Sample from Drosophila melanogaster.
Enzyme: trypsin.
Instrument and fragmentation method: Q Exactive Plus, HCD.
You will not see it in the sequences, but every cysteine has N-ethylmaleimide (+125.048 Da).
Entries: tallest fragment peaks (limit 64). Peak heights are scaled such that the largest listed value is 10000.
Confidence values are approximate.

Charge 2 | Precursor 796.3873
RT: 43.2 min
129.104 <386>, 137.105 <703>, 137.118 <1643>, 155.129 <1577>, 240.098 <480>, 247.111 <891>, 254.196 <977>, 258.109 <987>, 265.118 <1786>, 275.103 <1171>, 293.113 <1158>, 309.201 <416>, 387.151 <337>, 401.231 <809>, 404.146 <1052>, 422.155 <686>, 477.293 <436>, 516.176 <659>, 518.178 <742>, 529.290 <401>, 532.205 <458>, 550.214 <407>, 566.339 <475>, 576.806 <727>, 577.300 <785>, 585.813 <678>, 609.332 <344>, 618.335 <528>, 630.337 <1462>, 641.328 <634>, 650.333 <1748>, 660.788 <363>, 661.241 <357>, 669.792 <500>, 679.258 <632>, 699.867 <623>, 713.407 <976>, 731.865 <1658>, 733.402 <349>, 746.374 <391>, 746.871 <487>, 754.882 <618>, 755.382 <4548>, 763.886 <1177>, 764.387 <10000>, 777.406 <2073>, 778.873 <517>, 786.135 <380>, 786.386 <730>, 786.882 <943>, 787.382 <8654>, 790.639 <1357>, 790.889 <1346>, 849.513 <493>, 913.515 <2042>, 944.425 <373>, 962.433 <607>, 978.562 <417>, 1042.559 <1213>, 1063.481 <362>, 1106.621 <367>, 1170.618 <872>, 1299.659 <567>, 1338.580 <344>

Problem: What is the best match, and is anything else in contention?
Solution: EYEQEK[Label:13C(6)15N(2)]FTQM[Oxidation]VK[Label:13C(6)15N(2)] [99%]

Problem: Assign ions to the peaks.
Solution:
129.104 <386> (?), 137.105 <703> (?), 137.118 <1643> (y1-H2O), 155.129 <1577> (y1), 240.098 <480> (int EQ-H2O), 247.111 <891> (int M[Oxidation]V), 254.196 <977> (y2), 258.109 <987> (int EQ), 265.118 <1786> (a2), 275.103 <1171> (b2-H2O), 293.113 <1158> (b2), 309.201 <416> (?), 387.151 <337> (int EQE), 401.231 <809> (y3), 404.146 <1052> (b3-H2O), 422.155 <686> (b3), 477.293 <436> (?), 516.176 <659> (?), 518.178 <742> (?), 529.290 <401> (y4), 532.205 <458> (b4-H2O), 550.214 <407> (b4), 566.339 <475> (y5-CH4SO), 576.806 <727> (y9-H2O^2), 577.300 <785> (y9-NH3^2), 585.813 <678> (y9^2), 609.332 <344> (?), 618.335 <528> (y10-CH4SO^2), 630.337 <1462> (y5), 641.328 <634> (y10-H2O^2), 650.333 <1748> (y10^2), 660.788 <363> (b10-H2O^2), 661.241 <357> (b5-H2O), 669.792 <500> (b10^2), 679.258 <632> (b5), 699.867 <623> (y11-CH4SO^2), 713.407 <976> (y6-CH4SO), 731.865 <1658> (y11^2), 733.402 <349> (?), 746.374 <391> (?), 746.871 <487> (?), 754.882 <618> (?), 755.382 <4548> (?), 763.886 <1177> (?), 764.387 <10000> (precursor-CH4SO^2), 777.406 <2073> (y6), 778.873 <517> (?), 786.135 <380> (?), 786.386 <730> (?), 786.882 <943> (?), 787.382 <8654> (precursor-H2O^2), 790.639 <1357> (?), 790.889 <1346> (?), 849.513 <493> (y7-CH4SO), 913.515 <2042> (y7), 944.425 <373> (b7-H2O), 962.433 <607> (b7), 978.562 <417> (y8-CH4SO), 1042.559 <1213> (y8), 1063.481 <362> (b8), 1106.621 <367> (y9-CH4SO), 1170.618 <872> (y9), 1299.659 <567> (y10), 1338.580 <344> (b10)

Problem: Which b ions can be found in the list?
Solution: b2, b3, b4, b5, b7, b8 and b10.

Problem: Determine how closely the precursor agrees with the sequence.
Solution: With a calculated m/z of 796.3858, the error comes to +1.9 ppm.

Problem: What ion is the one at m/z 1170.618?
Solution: The peak at m/z 1170.618 belongs to y9, i.e. the last 9 residues (QEKFTQMVK), charge 1+.

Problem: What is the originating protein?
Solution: T-complex protein 1 subunit epsilon (CCT5, Q7KKI0), residues 280 to 291 (not unique: other genes encoding it, 1).